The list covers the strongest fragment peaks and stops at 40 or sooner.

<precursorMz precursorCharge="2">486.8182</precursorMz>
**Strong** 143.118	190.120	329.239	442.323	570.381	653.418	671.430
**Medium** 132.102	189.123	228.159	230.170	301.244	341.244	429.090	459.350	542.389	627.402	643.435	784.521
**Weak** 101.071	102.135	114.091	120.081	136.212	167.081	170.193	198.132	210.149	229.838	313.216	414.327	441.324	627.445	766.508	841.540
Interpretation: (tmt)-VLQTIGI (98%)
Modifications: a TMT 6/10/11-plex tag on the N-terminus
Monoisotopic mass: 971.6218 Da
Error: +0.0 ppm
Share of listed intensity explained: 65%
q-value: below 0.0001
Order taken from the database: none
Marked peaks:
- imm Q, 101.071
- y1-H2O, 114.091
- y1, 132.102
- y2, 189.123
- cleaved tag, 230.170
- a1, 301.244
- b1, 329.239
- a2, 414.327
- b2, 442.323
- a3, 542.389
- b3, 570.381
- a4, 643.435
- b4-H2O, 653.418
- b4, 671.430
- b5-H2O, 766.508
- b5, 784.521
- b6, 841.540

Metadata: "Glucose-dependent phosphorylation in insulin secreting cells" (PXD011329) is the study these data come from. The biological material was derived from Rattus norvegicus. Sample conditions: strain: INS-1E; material: cell lysate; medium: Krebs-Ringer bicarbonate HEPES buffer; multiplexed conditions: high glucose 16.7 mM and low glucose 2.5 mM at 5, 30 and 60 min. The peptides come from proteins digested with trypsin. Instrument of acquisition: LTQ Orbitrap Elite.